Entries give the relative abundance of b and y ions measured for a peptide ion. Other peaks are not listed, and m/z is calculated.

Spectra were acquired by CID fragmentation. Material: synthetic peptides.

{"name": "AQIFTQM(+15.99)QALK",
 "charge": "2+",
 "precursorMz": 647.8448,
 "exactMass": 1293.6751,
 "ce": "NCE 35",
 "Mz": [200.10, 260.20, 313.19, 331.23, 418.22, 459.29, 460.26, 491.75, 548.30, 561.30, 606.33, 612.33, 689.36, 734.39, 835.43, 836.40, 964.46, 982.50, 1035.49, 1095.59, 1148.58],
 "abundance": [24, 7, 29, 7, 2, 10, 14, 4, 55, 8, 17, 4, 5, 23, 64, 30, 11, 100, 12, 49, 25],
 "label": ["b2", "y2", "b3", "y3", "y7 2+", "y4", "b4", "y8 2+", "y9 2+", "b5", "y5", "y10 2+", "b6", "y6", "y7", "b7", "b8", "y8", "b9", "y9", "b10"]}

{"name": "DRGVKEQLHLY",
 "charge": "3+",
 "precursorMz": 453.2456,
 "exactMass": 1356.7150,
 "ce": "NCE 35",
 "Mz": [136.57, 165.08, 182.08, 295.17, 329.16, 343.19, 401.71, 407.21, 428.23, 432.22, 463.76, 465.76, 515.29, 532.29, 543.80, 545.31, 556.32, 588.83, 673.37, 802.41, 926.51],
 "abundance": [6, 5, 12, 13, 1, 4, 2, 2, 5, 7, 2, 2, 2, 100, 9, 2, 6, 50, 2, 1, 1],
 "label": ["b2 2+", "b3 2+", "y1", "y2", "b3", "b6 2+", "y6 2+", "b7 2+", "b4", "y3", "b8 2+", "y7 2+", "y8 2+", "b9 2+", "y9 2+", "y4", "b5", "b10 2+", "y5", "y6", "b8"]}

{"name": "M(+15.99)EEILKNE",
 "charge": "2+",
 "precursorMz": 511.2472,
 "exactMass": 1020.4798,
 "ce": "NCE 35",
 "Mz": [148.06, 262.10, 277.09, 373.21, 380.70, 390.20, 406.13, 437.73, 503.28, 519.21, 616.37, 632.30, 745.41, 760.39, 874.45],
 "abundance": [4, 33, 31, 12, 6, 75, 53, 6, 100, 33, 45, 71, 43, 29, 22],
 "label": ["y1", "y2", "b2", "y6 2+", "b6 2+", "y3", "b3", "y7 2+", "y4", "b4", "y5", "b5", "y6", "b6", "y7"]}

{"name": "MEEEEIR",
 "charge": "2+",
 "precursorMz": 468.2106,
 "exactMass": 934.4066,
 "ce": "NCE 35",
 "Mz": [175.12, 261.09, 288.20, 390.13, 417.25, 519.18, 546.29, 648.22, 675.33, 761.30, 804.37],
 "abundance": [4, 38, 14, 8, 8, 3, 17, 6, 100, 2, 28],
 "label": ["y1", "b2", "y2", "b3", "y3", "b4", "y4", "b5", "y5", "b6", "y6"]}

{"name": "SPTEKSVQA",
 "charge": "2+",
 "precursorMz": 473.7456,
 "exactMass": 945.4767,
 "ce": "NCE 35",
 "Mz": [185.09, 218.11, 365.19, 381.70, 415.18, 429.22, 430.23, 532.31, 543.28, 630.31, 661.35, 729.38, 762.40, 857.44],
 "abundance": [22, 12, 5, 18, 27, 100, 33, 13, 5, 3, 13, 23, 30, 5],
 "label": ["b2", "y2", "b7 2+", "y7 2+", "b4", "b8 2+", "y8 2+", "y5", "b5", "b6", "y6", "b7", "y7", "b8"]}

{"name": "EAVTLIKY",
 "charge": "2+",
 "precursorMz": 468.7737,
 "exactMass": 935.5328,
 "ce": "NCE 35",
 "Mz": [182.08, 201.09, 300.16, 310.18, 319.20, 368.73, 378.24, 401.20, 423.26, 514.29, 536.34, 627.37, 637.39, 736.46, 755.47],
 "abundance": [51, 8, 4, 100, 2, 9, 7, 2, 52, 4, 31, 19, 36, 9, 43],
 "label": ["y1", "b2", "b3", "y2", "y5 2+", "y6 2+", "b7 2+", "b4", "y3", "b5", "y4", "b6", "y5", "y6", "b7"]}

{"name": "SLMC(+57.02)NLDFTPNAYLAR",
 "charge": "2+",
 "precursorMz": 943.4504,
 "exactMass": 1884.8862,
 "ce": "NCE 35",
 "Mz": [359.24, 492.19, 522.30, 593.34, 606.24, 707.38, 719.32, 777.87, 804.44, 834.35, 843.39, 899.93, 905.48, 981.42, 1052.55, 1082.46, 1167.58, 1280.66, 1293.56, 1364.60, 1394.71, 1527.66, 1554.74, 1640.74, 1711.78],
 "abundance": [9, 1, 12, 3, 4, 2, 13, 16, 100, 17, 20, 2, 65, 22, 27, 35, 47, 10, 3, 6, 8, 3, 2, 3, 3],
 "label": ["y3", "b4", "y4", "y5", "b5", "y6", "b6", "y13 2+", "y7", "b7", "y14 2+", "y15 2+", "y8", "b8", "y9", "b9", "y10", "y11", "b11", "b12", "y12", "b13", "y13", "b14", "b15"]}

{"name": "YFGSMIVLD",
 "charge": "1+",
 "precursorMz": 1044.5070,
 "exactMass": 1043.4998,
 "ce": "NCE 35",
 "Mz": [368.16, 459.28, 586.23, 590.32, 699.32, 734.38, 798.39, 911.47],
 "abundance": [2, 2, 8, 5, 32, 3, 87, 100],
 "label": ["b3", "y4", "b5", "y5", "b6", "y7", "b7", "b8"]}

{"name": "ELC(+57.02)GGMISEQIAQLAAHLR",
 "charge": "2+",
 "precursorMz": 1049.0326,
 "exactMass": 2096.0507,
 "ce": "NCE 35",
 "Mz": [425.26, 460.19, 496.30, 517.21, 567.34, 625.35, 648.25, 668.87, 680.42, 725.41, 761.33, 790.93, 808.48, 819.44, 848.36, 879.52, 905.43, 927.97, 961.98, 977.41, 984.51, 992.60, 1105.47, 1120.66, 1218.55, 1249.70, 1289.59, 1336.73, 1417.65, 1449.82, 1530.73, 1580.86, 1601.77, 1637.88, 1672.80, 1694.90, 1809.86, 1854.93, 1922.95],
 "abundance": [20, 1, 36, 3, 32, 2, 6, 3, 29, 9, 13, 11, 34, 9, 21, 72, 9, 42, 6, 14, 27, 49, 6, 36, 12, 21, 13, 100, 8, 26, 9, 2, 10, 2, 5, 6, 10, 1, 8],
 "label": ["y3", "b4", "y4", "b5", "y5", "y11 2+", "b6", "y12 2+", "y6", "y13 2+", "b7", "y14 2+", "y7", "y15 2+", "b8", "y8", "b17 2+", "y17 2+", "b18 2+", "b9", "y18 2+", "y9", "b10", "y10", "b11", "y11", "b12", "y12", "b13", "y13", "b14", "y14", "b15", "y15", "b16", "y16", "b17", "y17", "b18"]}

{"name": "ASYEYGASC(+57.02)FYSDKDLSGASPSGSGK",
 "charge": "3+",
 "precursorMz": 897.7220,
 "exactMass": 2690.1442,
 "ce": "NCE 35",
 "Mz": [451.18, 532.27, 595.80, 614.25, 619.30, 653.32, 671.27, 690.34, 696.83, 742.30, 747.36, 778.37, 815.33, 829.34, 834.40, 851.90, 872.84, 929.39, 931.91, 947.48, 972.90, 975.43, 989.37, 1001.41, 1010.95, 1036.93, 1039.46, 1062.51, 1080.45, 1120.99, 1136.44, 1172.49, 1185.51, 1244.52, 1267.04, 1299.50, 1501.56],
 "abundance": [6, 10, 10, 7, 17, 8, 4, 6, 10, 7, 27, 9, 2, 4, 44, 8, 15, 19, 14, 7, 14, 43, 1, 6, 21, 13, 100, 5, 7, 80, 2, 1, 32, 3, 10, 4, 2],
 "label": ["b4", "y6", "y13 2+", "b5", "y7", "y14 2+", "b6", "y8", "y15 2+", "b7", "y9", "y16 2+", "b14 2+", "b8", "y10", "y17 2+", "b15 2+", "b16 2+", "y18 2+", "y11", "b17 2+", "y19 2+", "b9", "b18 2+", "y20 2+", "b19 2+", "y21 2+", "y12", "b20 2+", "y22 2+", "b10", "b22 2+", "y23 2+", "b24 2+", "y24 2+", "b11", "b13"]}

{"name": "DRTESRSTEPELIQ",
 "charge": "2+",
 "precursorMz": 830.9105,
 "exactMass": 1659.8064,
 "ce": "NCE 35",
 "Mz": [373.18, 502.29, 531.74, 580.30, 599.34, 644.82, 701.33, 728.38, 745.36, 757.88, 773.40, 916.46, 1062.48, 1159.60, 1288.64, 1389.69, 1514.74],
 "abundance": [2, 9, 6, 1, 10, 25, 21, 2, 4, 35, 100, 2, 9, 18, 2, 4, 1],
 "label": ["b3", "y4", "b9 2+", "y10 2+", "y5", "y11 2+", "b12 2+", "y6", "b6", "b13 2+", "y13 2+", "y8", "b9", "y10", "y11", "y12", "b13"]}

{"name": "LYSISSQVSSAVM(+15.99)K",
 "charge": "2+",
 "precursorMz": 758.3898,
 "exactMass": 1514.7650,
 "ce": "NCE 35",
 "Mz": [277.15, 294.15, 364.19, 393.22, 433.23, 464.25, 477.27, 520.26, 551.29, 564.30, 576.80, 620.32, 638.32, 651.33, 701.85, 737.39, 779.39, 865.44, 878.46, 952.48, 965.49, 1039.51, 1052.53, 1123.56, 1152.59, 1222.63, 1239.62, 1369.67],
 "abundance": [9, 13, 11, 16, 5, 21, 3, 4, 44, 5, 3, 29, 93, 6, 11, 48, 10, 23, 25, 56, 13, 100, 6, 8, 19, 15, 40, 9],
 "label": ["b2", "y2", "b3", "y3", "y8 2+", "y4", "b4", "y10 2+", "y5", "b5", "y11 2+", "y12 2+", "y6", "b6", "y13 2+", "y7", "b7", "y8", "b8", "y9", "b9", "y10", "b10", "b11", "y11", "b12", "y12", "b13"]}

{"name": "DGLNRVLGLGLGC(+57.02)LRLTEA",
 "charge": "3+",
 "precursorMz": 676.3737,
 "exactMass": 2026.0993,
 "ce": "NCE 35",
 "Mz": [219.10, 320.15, 431.73, 433.23, 460.24, 469.77, 498.29, 516.78, 545.29, 554.83, 556.28, 583.34, 589.33, 601.83, 630.34, 655.35, 663.35, 702.41, 719.90, 768.44, 797.95, 825.46, 854.49, 862.45, 871.49, 905.01, 919.47, 938.54, 969.53, 995.56, 1032.55, 1089.57, 1108.65],
 "abundance": [3, 2, 2, 4, 4, 6, 11, 2, 6, 27, 1, 14, 9, 2, 4, 3, 9, 5, 12, 5, 40, 3, 35, 8, 1, 100, 17, 4, 17, 5, 1, 4, 2],
 "label": ["y2", "y3", "y7 2+", "y4", "y8 2+", "b9 2+", "b10 2+", "y9 2+", "y10 2+", "b11 2+", "b5", "b12 2+", "y5", "y11 2+", "y12 2+", "b6", "b13 2+", "y6", "b14 2+", "b7", "b15 2+", "b8", "b16 2+", "y7", "y16 2+", "b17 2+", "y8", "b9", "b18 2+", "b10", "y9", "y10", "b11"]}

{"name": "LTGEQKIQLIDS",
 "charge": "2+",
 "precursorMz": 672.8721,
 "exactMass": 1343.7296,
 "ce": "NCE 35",
 "Mz": [215.14, 221.08, 334.16, 401.20, 447.24, 449.75, 506.30, 529.26, 562.84, 565.81, 575.30, 616.33, 620.35, 657.36, 688.39, 770.44, 816.48, 898.50, 944.54, 1011.58, 1124.67, 1130.61],
 "abundance": [2, 4, 5, 5, 6, 5, 43, 10, 74, 2, 8, 2, 100, 7, 2, 17, 4, 26, 6, 37, 16, 8],
 "label": ["b2", "y2", "y3", "b4", "y4", "b8 2+", "b9 2+", "b5", "b10 2+", "y10 2+", "y5", "y11 2+", "b11 2+", "b6", "y6", "b7", "y7", "b8", "y8", "b9", "b10", "y10"]}